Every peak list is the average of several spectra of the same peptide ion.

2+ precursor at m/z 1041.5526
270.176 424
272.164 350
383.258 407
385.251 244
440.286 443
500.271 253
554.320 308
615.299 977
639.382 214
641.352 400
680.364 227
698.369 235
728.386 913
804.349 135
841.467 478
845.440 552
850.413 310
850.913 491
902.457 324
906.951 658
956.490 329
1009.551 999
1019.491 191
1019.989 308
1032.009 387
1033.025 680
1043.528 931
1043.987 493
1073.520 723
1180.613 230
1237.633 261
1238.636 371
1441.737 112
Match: AVVIGGGSGFGGNPALIDDLPR
ID confidence: 99%
Alternative assignments: none
Modified residues: none
Chemical formula: C92H148N26O29
Monoisotopic mass: 2081.0906 Da
Share of listed intensity explained: 81%
Cleavages seen: 16 of 21
Residues the ladder does not order: A1-V2, G12-N13, P14-A15, P21-R22
Fragment annotation:
270.176  b3
272.164  y2
383.258  b4
385.251  y3
440.286  b5
500.271  y4
554.320  b7
615.299  y5
641.352  b8
680.364  b9-H2O
698.369  b9
728.386  y6
841.467  y7
845.440  b10
850.413  y18²⁺
850.913  y18²⁺ M+1
902.457  b11
906.951  y19²⁺
956.490  y20²⁺
1009.551  y9
1033.025  precursor-NH3²⁺
1073.520  b13
1180.613  y11
1237.633  y12
1238.636  y12 M+1
1441.737  y14

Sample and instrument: The biological material was derived from Zea mays. Fragmentation: CID.